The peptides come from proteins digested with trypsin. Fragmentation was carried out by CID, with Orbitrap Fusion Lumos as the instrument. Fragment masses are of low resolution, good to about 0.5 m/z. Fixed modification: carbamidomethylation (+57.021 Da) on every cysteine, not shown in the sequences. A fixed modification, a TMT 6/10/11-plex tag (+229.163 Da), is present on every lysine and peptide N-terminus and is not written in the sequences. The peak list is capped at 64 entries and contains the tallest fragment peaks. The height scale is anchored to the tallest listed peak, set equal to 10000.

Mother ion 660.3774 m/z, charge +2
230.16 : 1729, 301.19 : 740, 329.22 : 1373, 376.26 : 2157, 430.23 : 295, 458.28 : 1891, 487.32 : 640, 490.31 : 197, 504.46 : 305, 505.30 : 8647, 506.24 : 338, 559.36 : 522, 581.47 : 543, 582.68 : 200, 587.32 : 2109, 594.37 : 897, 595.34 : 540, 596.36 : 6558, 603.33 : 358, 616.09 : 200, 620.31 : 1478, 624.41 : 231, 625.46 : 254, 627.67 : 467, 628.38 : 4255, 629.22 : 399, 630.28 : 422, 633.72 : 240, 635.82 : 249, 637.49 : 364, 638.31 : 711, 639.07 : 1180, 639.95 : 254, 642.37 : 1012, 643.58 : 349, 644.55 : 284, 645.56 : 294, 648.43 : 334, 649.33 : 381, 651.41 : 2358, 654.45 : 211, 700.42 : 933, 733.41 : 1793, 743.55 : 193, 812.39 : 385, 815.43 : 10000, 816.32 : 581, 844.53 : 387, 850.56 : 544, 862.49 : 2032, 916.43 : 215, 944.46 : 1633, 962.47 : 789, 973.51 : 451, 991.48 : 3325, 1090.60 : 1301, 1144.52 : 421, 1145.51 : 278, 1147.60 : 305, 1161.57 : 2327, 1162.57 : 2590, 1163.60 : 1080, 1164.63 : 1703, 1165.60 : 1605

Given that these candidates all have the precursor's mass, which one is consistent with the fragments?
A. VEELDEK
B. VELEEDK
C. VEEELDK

A
Looking at matched b and y ions, we get 12 for A, 8 for B and 8 for C.

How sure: 0.99
Peak identities: 301.19 -> a1 | 329.22 -> b1 | 376.26 -> y1 | 430.23 -> a2 | 458.28 -> b2 | 505.30 -> y2 | 506.24 -> y2 iso1 | 559.36 -> a3 | 587.32 -> b3 | 603.33 -> y3-17 | 620.31 -> y3 | 651.41 -> prec-18^2+ | 700.42 -> b4 | 733.41 -> y4 | 815.43 -> b5 | 816.32 -> b5 iso1 | 844.53 -> y5-18 | 862.49 -> y5 | 916.43 -> a6 | 944.46 -> b6 | 973.51 -> y6-18 | 991.48 -> y6